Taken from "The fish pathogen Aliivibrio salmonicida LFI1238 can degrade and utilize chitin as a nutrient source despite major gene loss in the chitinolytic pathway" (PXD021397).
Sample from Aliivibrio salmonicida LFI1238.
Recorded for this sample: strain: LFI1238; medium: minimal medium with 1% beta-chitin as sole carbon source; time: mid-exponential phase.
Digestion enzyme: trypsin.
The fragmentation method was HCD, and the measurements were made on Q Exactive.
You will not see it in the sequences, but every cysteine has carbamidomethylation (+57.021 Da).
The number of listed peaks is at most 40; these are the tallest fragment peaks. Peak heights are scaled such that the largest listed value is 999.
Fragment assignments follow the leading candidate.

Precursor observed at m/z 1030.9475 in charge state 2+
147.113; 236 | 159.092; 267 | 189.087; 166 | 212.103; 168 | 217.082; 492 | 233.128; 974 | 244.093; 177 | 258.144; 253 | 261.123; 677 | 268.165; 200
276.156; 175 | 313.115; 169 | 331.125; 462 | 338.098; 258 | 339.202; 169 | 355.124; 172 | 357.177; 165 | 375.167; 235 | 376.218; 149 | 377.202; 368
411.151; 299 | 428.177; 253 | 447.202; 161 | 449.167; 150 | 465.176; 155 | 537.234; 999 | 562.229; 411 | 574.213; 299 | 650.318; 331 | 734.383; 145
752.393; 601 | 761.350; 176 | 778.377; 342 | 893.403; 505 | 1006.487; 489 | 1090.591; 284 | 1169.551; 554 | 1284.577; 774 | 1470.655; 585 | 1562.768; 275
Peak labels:
147.11  y(1) +K
276.16  y(2) +E
377.20  y(3) +T
537.23  y(4) +C
650.32  y(5) +I
778.38  y(6) +Q
893.40  y(7) +D
1006.49  y(8) +L
1169.55  y(9) +Y
1284.58  y(10) +D
1470.66  y(11) +W
217.08  b(2) +TD
331.13  b(3) +N
428.18  b(4) +P
258.14  y(2)-18
761.35  y(6)-17
313.12  b(3)-18
411.15  b(4)-17
574.21  b(5)-17
189.09  a(2)
212.10  int(NP)
233.13  int(PY-28)
244.09  int(DQ)
261.12  int(PY)
357.18  int(LDQ)
375.17  int(NPY)
447.20  int(PYW)
465.18  int(YWD)
562.23  int(PYWD)
159.09  W immonium
Proposed sequence: TDNPYWDYLDQICTEK
Estimated confidence: high, 99%
Runners-up: none
Elemental formula: C91H129N21O32S
Monoisotopic mass: 2059.8833 Da
Precursor error: -1.4 ppm
Share of listed intensity explained: 82%
Source protein: Exported protein (VSAL_II0968, B6ESN1)
Residues: 34-49
Taxon: Aliivibrio salmonicida
Observed mass: 2059.880 Da
Further peaks fit a co-eluting peptide: HTVTEAIPLGAILTLPATGSESNSGSVITQK [z=3] - y(3) 376.22, b(7) 752.39, b(11) 1090.59, y(16) 1562.77